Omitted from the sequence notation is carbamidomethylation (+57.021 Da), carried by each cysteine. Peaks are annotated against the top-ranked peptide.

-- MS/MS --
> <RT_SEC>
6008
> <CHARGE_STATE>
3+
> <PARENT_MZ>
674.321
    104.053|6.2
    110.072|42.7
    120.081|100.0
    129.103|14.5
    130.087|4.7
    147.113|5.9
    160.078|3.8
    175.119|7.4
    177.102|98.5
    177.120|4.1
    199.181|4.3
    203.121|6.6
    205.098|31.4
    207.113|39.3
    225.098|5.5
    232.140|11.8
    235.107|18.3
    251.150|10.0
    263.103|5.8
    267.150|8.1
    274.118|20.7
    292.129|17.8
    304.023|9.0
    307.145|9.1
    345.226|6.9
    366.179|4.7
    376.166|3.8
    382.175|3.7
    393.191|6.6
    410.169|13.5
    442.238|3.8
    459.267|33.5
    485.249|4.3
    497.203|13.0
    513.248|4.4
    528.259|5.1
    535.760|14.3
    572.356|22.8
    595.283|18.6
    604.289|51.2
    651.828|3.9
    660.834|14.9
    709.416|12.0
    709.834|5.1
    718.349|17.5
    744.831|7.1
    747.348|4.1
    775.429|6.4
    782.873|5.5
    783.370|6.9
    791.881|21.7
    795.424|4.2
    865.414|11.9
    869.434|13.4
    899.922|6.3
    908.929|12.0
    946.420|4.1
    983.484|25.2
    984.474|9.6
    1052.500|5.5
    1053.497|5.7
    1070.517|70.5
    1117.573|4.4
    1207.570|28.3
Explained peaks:
y1 +R	175.119
y2 +G	232.140
y3 +L	345.226
y4 +N	459.267
y5 +I	572.356
y6 +H	709.416
y7 +C	869.434
y8 +N	983.484
y9 +S	1070.517
y9^2+	535.760
y10 +H	1207.570
y10^2+	604.289
y11^2+ +I	660.834
y12^2+ +D	718.349
y13^2+ +F	791.881
y14^2+ +F	865.414
y15^2+ +S	908.929
b2 +GF	205.098
b3 +S	292.129
y4-17	442.238
y9-18	1052.500
y9-17	1053.497
y10-18^2+	595.283
y11-18^2+	651.828
y12-17^2+	709.834
y13-18^2+	782.873
y13-17^2+	783.370
y15-18^2+	899.922
b3-18	274.118
a2	177.102
int FS-28	207.113
int HS	225.098
int FS	235.107
int IH	251.150
int FD	263.103
int DIH	366.179
int FSF	382.175
int FFD	410.169
int SFFD	497.203
int FDIH	513.248
imm. H	110.072
imm. F	120.081
Candidate sequences:
#1 GFSFFDIHSNCHINLGR - secure
Formula: C90H129N27O25S
Share of listed intensity explained: 86%
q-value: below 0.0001
Protein match: 2-oxoglutarate-acceptor oxidoreductase subunit OorB (oorB, A0ABN0B8A6)
Residues: 192-208
Organism: Helicobacter cinaedi
Precursor neutral mass: 2019.941 Da

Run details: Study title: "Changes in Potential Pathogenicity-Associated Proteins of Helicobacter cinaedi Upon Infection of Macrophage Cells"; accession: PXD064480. This sample is of Helicobacter cinaedi CCUG 18818 = ATCC BAA-847 origin. Sample conditions: strain: ATCC BAA-847. Digestion: trypsin. The mass spectrometer was Q Exactive HF.